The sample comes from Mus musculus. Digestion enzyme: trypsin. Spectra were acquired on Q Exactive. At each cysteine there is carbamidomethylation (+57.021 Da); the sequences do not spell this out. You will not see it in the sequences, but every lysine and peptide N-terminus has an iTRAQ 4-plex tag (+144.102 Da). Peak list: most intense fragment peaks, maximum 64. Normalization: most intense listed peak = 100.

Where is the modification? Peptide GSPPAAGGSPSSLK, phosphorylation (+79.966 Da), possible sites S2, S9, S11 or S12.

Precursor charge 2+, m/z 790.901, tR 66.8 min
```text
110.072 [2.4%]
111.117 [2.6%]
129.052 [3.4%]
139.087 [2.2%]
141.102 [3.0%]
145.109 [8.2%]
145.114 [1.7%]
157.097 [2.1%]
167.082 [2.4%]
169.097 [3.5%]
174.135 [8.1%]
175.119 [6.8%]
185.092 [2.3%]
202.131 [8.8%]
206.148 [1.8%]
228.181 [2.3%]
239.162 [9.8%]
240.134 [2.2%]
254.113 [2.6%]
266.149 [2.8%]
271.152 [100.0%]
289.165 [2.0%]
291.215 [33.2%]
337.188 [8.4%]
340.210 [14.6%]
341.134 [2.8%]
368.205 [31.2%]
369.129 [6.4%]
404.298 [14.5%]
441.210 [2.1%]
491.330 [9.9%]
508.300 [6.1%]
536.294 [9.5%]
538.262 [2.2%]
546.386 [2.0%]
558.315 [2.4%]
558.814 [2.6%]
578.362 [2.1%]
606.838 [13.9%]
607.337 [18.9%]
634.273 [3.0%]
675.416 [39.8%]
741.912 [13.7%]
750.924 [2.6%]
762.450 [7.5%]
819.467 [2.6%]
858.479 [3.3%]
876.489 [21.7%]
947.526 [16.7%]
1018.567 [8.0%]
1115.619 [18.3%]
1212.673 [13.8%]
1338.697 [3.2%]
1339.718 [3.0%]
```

S2 accounts for y8 at 876.489, y9 at 947.526 and y11 at 1115.619, which S9 cannot do. Supporting ion data: y5 at 675.416, y8 at 876.489 and y11 at 1115.619. Fit: S2, not S11. Agreement with y5 at 675.416, y8 at 876.489 and y11 at 1115.619 is found for S2 but not for S12. Modification site S2, peptide GS(ph)PPAAGGSPSSLK.

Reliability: 99%
What each peak is:
291.22 y1
404.30 y2
491.33 y3
578.36 y4
675.42 y5
762.45 y6
819.47 y7
876.49 y8
947.53 y9
1018.57 y10
1115.62 y11
558.32 y11++
1212.67 y12
606.84 y12++
202.13 b1
369.13 b2
634.27 b5
858.48 y8-H2O
271.15 b2-H3PO4
368.21 b3-H3PO4
536.29 b5-H3PO4
607.34 b6-H3PO4
174.14 a1
341.13 a2
741.91 p-H3PO4++
141.10 int PA-CO
157.10 int SP-CO
167.08 int SP-H2O
169.10 int PA
185.09 int SP
240.13 int PAA
266.15 int PPA
337.19 int PPAA
441.21 int PAAGGS
145.11 whole tag
558.81 y11++ 13C